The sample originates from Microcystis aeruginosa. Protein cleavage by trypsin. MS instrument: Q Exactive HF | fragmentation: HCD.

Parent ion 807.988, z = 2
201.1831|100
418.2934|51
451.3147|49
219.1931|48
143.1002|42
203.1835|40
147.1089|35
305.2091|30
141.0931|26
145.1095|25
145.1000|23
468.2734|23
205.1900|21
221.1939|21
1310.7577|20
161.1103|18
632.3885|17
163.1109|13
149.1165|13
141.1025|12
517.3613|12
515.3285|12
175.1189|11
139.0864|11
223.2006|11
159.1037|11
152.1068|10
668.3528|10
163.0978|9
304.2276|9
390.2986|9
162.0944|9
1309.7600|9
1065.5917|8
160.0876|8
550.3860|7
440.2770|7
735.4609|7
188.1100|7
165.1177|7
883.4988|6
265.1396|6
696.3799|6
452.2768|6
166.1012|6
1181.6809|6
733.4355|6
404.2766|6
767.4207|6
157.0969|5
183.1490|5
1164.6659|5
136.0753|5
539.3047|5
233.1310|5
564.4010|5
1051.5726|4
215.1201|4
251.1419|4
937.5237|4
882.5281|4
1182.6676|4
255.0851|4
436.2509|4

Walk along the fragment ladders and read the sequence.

The precursor appears at m/z 807.988 with charge 2+; its neutral mass is 1613.961 Da.

The y ions, taken from the C-terminus, build up from water plus a proton (19.018):
y1 451.3147: +432.2969 = K(+304.21)
y2 550.3860: +99.0713 = V
y4 735.4609: +185.0749 = possibly A + N, or G + Q (order not shown)
y5 882.5281: +147.0672 = F
The whole peptide (MH+) lies 732.44 above the last y ion, matching a stretch that the mass alone does not identify

b series, read from the N-terminus, beginning at a proton (1.007):
b1 418.2934: +417.2861 = L/I with the terminal +304.21
b2 517.3613: +99.0679 = V
b3 632.3885: +115.0272 = D
b4 733.4355: +101.0470 = T
b6 937.5237: +204.0882 = possibly F + G (order not shown)
b7 1065.5917: +128.0680 = Q
From the final b ion to the full peptide (MH+, water subtracted): 531.37 = possibly K(+304.21) + V (order not shown)

From b 937.5237, y 735.4609 and the neutral mass: 57.01 = G

[iTRAQ8plex]-LVDTFGQVK[iTRAQ8plex] matches; calculated mass 1613.960 Da. These steps cannot tell L from I.

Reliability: 99%
Assigned peaks:
  418.2934 b(1)
  451.3147 y(1)
  305.2091 tag ion
  632.3885 b(3)
  517.3613 b(2)
  390.2986 a(1)
  1065.5917 b(7)
  550.3860 y(2)
  735.4609 y(4)
  733.4355 b(4)
  937.5237 b(6)
  882.5281 y(5)